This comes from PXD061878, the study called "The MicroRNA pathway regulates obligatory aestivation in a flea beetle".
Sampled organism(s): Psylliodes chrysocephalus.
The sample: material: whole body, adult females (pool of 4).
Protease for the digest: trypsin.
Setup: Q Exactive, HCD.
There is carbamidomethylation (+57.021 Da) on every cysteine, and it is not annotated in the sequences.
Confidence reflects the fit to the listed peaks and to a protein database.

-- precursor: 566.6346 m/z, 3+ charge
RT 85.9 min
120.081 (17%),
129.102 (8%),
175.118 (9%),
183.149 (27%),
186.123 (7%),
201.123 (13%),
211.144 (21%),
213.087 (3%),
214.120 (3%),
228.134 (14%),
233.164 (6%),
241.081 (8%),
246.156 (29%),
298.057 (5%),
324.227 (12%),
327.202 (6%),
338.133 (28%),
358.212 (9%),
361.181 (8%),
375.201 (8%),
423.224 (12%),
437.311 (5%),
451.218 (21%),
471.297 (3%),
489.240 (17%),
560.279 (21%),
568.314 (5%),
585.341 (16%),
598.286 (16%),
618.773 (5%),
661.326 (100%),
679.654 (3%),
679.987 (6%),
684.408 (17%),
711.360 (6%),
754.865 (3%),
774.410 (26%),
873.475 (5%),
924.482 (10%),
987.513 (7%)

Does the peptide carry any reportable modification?
Yes. Mods: cyclisation to pyroglutamate on the N-terminus.

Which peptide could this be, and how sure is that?
[Gln->pyro-Glu]-QEPLFINVITAQDAR (near certain)

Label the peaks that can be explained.
120.08 F immonium | 175.12 y1 | 183.15 int. PL-CO | 186.12 int. NV-CO | 211.14 int. PL | 213.09 a2 | 214.12 int. NV | 228.13 int. IN | 241.08 b2 | 246.16 y2 | 327.20 int. INV | 338.13 b3 | 358.21 int. PLF | 361.18 y3 | 375.20 int. FIN | 423.22 a4 | 451.22 b4 | 471.30 int. PLFI | 489.24 y4 | 560.28 y5 | 585.34 int. PLFIN | 598.29 b5 | 661.33 y6 | 684.41 int. PLFINV | 774.41 y7 | 873.48 y8 | 924.48 b8 | 987.51 y9

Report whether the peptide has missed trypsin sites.
Zero missed sites.